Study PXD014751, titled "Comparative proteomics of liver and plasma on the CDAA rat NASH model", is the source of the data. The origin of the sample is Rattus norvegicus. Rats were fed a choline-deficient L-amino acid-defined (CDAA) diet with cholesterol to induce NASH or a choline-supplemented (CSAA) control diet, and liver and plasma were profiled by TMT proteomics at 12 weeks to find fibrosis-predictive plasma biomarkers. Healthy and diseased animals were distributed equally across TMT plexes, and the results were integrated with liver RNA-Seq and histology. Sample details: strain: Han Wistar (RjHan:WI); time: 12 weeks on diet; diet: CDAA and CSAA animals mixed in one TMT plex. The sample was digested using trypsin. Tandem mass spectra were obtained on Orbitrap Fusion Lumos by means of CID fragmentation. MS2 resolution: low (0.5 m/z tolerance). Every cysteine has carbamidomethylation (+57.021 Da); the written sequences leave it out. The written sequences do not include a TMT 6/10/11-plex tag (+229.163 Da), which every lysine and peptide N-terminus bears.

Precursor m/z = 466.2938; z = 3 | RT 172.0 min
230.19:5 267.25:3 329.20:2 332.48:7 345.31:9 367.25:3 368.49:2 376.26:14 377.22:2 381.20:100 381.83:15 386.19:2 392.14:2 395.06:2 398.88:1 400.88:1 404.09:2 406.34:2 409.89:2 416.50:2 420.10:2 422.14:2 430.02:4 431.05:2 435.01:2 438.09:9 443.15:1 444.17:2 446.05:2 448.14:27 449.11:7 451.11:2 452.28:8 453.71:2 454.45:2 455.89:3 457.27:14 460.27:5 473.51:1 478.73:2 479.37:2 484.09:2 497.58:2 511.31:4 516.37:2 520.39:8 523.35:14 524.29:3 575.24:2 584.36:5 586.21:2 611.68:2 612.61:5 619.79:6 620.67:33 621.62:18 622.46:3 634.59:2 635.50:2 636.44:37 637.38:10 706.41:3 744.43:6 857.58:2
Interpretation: FRLDIFK
Match probability: 99%
Modifications: only the fixed ones
Formula: C62[13C]8H111N13[15N]2O14
Monoisotopic mass: 1395.8644 Da
Error: -3.5 ppm
Matched intensity: 44%
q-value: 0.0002
Precursor neutral mass: 1395.860 Da
Fragment ions: b2++ at 267.25, y1 or y4++ at 376.26, b4++ at 381.20, b5++ at 438.09, y2 at 523.35, y2 isotope at 524.29, y3 at 636.44, y3 isotope at 637.38, b4-NH3 at 744.43